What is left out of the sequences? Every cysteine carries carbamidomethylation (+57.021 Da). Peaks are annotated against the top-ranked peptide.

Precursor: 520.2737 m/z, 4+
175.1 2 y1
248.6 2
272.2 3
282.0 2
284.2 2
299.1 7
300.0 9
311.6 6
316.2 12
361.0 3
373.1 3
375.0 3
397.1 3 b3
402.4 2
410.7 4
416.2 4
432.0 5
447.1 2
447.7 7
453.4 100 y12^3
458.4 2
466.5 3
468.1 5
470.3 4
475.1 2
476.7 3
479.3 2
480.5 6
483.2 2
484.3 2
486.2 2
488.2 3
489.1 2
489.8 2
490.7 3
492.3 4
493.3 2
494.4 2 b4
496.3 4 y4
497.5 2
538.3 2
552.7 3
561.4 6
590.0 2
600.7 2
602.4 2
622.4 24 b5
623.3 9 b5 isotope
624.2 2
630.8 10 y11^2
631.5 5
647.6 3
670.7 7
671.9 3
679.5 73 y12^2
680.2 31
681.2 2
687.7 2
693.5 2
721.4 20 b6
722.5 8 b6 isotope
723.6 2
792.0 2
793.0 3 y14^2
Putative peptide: LPWPQVPGVM[Oxidation]HPLNPSHR
Estimated confidence: near certain, 99%
Mods: oxidation on M10 | Molecular formula: C95H144N28O23S | Precursor mass error: -1.1 ppm | Intensity explained: 56% | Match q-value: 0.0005 | Observed mass: 2077.066 Da

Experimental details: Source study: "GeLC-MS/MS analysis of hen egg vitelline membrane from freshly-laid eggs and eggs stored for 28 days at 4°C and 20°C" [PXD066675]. Biological source: Gallus gallus. Sample conditions: strain: Lohmann Tradition laying hens; material: egg vitelline membrane; time: 0 days (freshly laid); treatment: none (freshly laid). The digestion used trypsin. These spectra were measured on LTQ Orbitrap Velos. MS2 resolution: low (0.5 m/z tolerance).